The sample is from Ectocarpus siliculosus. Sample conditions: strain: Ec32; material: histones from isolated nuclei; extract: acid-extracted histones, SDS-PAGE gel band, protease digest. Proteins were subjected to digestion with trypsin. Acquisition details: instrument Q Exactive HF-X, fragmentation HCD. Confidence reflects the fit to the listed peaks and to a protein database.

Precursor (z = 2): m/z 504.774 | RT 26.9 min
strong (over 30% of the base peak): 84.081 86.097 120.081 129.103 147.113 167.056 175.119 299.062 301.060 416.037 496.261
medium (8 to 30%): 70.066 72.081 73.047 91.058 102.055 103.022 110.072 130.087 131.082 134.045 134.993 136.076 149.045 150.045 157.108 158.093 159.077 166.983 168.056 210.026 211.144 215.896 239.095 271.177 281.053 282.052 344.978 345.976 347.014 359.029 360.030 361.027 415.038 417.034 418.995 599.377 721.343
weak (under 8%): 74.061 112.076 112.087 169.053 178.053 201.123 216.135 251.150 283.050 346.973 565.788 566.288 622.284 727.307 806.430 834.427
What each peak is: 175.119 -> y1, 622.284 -> b5, 721.343 -> b6, 834.427 -> b7, 157.108 -> y1-H2O, 158.093 -> y1-NH3, 271.177 -> y2-NH3, 806.430 -> a7, 496.261 -> precursor-NH3++, 72.081 -> immonium V, 86.097 -> immonium L/I, 112.087 -> immonium R-NH3, 136.076 -> immonium Y
Match: RAC[Propionamide]YGVLR, 35% or none of these, 65%